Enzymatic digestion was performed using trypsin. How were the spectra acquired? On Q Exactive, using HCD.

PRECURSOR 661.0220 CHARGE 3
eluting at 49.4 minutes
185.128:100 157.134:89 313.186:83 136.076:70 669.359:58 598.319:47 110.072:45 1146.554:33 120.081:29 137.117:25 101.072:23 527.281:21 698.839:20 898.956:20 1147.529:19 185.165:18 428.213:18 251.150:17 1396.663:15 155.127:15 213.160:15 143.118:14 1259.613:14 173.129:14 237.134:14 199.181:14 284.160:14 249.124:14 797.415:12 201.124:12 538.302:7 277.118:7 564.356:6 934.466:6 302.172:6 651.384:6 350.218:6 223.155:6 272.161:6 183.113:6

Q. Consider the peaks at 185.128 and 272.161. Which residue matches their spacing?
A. The gap comes to 87.033. The residue that fits is serine (S), residue mass 87.032.

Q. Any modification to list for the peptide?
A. Yes, as follows: a heavy SILAC label on R19.

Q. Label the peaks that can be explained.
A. 313.19 y3+ +GAR[Label:13C(6)15N(4)]; 428.21 y4+ +D; 527.28 y5+ +V; 598.32 y6+ +A; 669.36 y7+ +A; 797.42 y8+ +Q; 1146.55 y11+ +GEY; 1259.61 y12+ +L; 1396.66 y13+ +H; 698.84 y13++; 934.47 y18++; 185.13 b2+ +LA; 272.16 b3+ +S; 898.96 b18++; 157.13 a2+; 185.17 LV-CO internal; 213.16 LV internal; 223.16 HL-CO internal; 237.13 VH internal; 251.15 HL internal; 284.16 STL-H2O internal; 302.17 STL internal; 350.22 LVH internal; 101.07 imm(Q); 110.07 imm(H); 136.08 imm(Y)

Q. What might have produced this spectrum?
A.
- LASTLVHLGEYQAAVDGAR[Label:13C(6)15N(4)] [0.99]

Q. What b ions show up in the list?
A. b2, b3 and b18.

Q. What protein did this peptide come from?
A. Clathrin heavy chain 1 (CLTC, Q00610, Homo sapiens), residues 1227 to 1245.

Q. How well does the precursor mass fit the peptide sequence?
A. +6.9 ppm, based on a calculated m/z of 661.0174.

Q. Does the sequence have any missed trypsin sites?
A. No missed cleavages.